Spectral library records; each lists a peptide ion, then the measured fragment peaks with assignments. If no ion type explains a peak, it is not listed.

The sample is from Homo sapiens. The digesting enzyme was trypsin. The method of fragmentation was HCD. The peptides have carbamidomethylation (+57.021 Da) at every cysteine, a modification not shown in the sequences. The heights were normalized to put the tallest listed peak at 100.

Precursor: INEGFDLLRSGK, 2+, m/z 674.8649
102.055 (7) (Imm-E)
120.081 (19) (Imm-F)
129.102 (22) (y1-H2O)
130.086 (13) (y1-NH3)
147.113 (17) (y1)
200.140 (23) (a2)
204.135 (12) (y2)
211.109 (24) (b2-NH3)
216.099 (12) (internal NE-CO)
228.134 (77) (b2)
244.093 (27) (internal NE)
291.168 (11) (y3)
301.115 (7) (internal NEG)
357.181 (21) (b3)
397.176 (11) (b4-NH3)
447.272 (18) (y4)
560.361 (17) (y5)
788.464 (58) (y7)
992.550 (100) (y9)
1235.639 (55) (y11)
Confidence: confident, 99%